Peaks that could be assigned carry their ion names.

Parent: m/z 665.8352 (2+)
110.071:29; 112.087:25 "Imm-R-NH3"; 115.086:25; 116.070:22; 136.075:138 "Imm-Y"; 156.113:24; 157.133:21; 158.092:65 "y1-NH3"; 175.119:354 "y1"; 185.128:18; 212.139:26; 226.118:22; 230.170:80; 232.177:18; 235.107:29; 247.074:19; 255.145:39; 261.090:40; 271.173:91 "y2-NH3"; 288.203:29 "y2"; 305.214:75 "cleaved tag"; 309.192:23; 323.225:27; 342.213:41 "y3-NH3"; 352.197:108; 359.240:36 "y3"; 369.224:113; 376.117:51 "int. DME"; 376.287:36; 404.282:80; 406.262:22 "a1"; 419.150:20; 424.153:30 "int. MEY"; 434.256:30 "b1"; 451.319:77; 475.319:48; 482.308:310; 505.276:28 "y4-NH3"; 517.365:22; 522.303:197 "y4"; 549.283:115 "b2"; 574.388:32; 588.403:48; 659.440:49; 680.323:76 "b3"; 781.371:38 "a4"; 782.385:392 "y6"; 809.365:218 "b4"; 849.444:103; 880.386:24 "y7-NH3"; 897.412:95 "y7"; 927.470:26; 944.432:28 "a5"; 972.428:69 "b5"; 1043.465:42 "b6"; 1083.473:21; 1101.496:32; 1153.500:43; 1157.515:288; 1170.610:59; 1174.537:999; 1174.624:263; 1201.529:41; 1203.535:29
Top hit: (+304.21)-EDMEYALR - 99%
Calculated monoisotopic mass: 1329.6559 Da
Precursor mass error: -0.1 ppm
Share of listed intensity explained: 41%
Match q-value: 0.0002
Order not shown by the fragments: none

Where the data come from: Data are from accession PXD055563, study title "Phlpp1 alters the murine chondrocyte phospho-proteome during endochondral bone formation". The sample was sourced from Mus musculus. Recorded for this sample: material: chondrocytes; extract: total protein (unenriched); fraction: 01. Protein digestion was performed with trypsin. MS instrument: Orbitrap Fusion Lumos.